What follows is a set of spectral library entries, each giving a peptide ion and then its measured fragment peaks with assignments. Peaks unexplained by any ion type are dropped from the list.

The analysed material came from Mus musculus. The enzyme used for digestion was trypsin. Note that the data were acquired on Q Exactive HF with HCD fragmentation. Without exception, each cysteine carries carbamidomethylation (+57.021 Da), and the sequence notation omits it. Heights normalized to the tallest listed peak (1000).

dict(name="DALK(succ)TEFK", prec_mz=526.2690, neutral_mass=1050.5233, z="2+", ms2={
    120.081: (75, "F immonium"),
    129.102: (259, "y1-H2O"),
    130.086: (157, "y1-NH3"),
    147.113: (288, "y1"),
    159.076: (1000, "a2"),
    169.061: (30, "b2-H2O"),
    187.071: (479, "b2"),
    231.098: (107, "TE internal"),
    276.170: (59, "y2-H2O"),
    294.181: (521, "y2"),
    300.154: (58, "b3"),
    312.154: (50, "K(succ)T-H2O internal"),
    330.166: (101, "K(succ)T internal"),
    342.202: (123, "LK(succ) internal"),
    405.214: (112, "y3-H2O"),
    423.222: (62, "y3"),
    433.238: (75, "y6 2+"),
    441.197: (46, "K(succ)TE-H2O internal"),
    459.206: (76, "K(succ)TE internal"),
    506.264: (49, "y4-H2O"),
    524.272: (506, "y4"),
    572.294: (32, "LK(succ)TE internal"),
    734.371: (45, "y5-H2O"),
    752.381: (415, "y5"),
    865.471: (212, "y6")
})
Confidence in the match: 99%

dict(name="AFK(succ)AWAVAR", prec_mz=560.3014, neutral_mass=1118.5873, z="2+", ms2={
    120.081: (807, "F immonium"),
    158.092: (40, "y1-NH3"),
    159.091: (47, "W immonium"),
    175.118: (302, "y1"),
    191.118: (623, "a2"),
    219.112: (131, "b2"),
    229.131: (72, "y2-NH3"),
    246.156: (138, "y2"),
    258.123: (75, "AW internal"),
    272.160: (127, "K(succ)A-CO internal"),
    300.156: (93, "K(succ)A internal"),
    328.195: (45, "y3-NH3"),
    329.161: (98, "AWA internal"),
    345.225: (114, "y3"),
    376.185: (65, "FK(succ) internal"),
    399.235: (26, "y4-NH3"),
    416.261: (309, "y4"),
    429.214: (57, "b3-H2O"),
    447.224: (277, "b3"),
    451.247: (36, "y7 2+"),
    486.234: (33, "K(succ)AW internal"),
    518.260: (33, "b4"),
    585.308: (31, "y5-NH3"),
    602.340: (607, "y5"),
    673.377: (1000, "y6"),
    901.489: (313, "y7")
})
Confidence in the match: 99%

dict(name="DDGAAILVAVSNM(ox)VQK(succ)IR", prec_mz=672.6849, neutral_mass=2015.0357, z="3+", ms2={
    101.072: (114, "Q immonium"),
    175.119: (901, "y1"),
    200.103: (135, "GAA internal"),
    203.066: (299, "a2"),
    231.061: (642, "b2"),
    244.093: (208, "DGA internal"),
    284.196: (314, "LVA internal"),
    288.082: (1000, "b3"),
    288.203: (391, "y2"),
    298.213: (238, "AIL internal"),
    315.131: (213, "DGAA internal"),
    331.123: (93, "a4"),
    341.108: (189, "b4-H2O"),
    349.117: (93, "SNM(ox) internal"),
    359.118: (529, "b4"),
    397.282: (105, "AILV internal"),
    430.156: (597, "b5"),
    516.312: (215, "y3"),
    543.240: (240, "b6"),
    644.373: (510, "y4"),
    656.326: (109, "b7"),
    743.440: (427, "y5"),
    890.479: (105, "y6"),
    1027.547: (269, "y8-CH4SO"),
    1091.551: (261, "y8"),
    1197.657: (98, "y10-CH4SO"),
    1261.654: (129, "y10")
})
Confidence in the match: 99%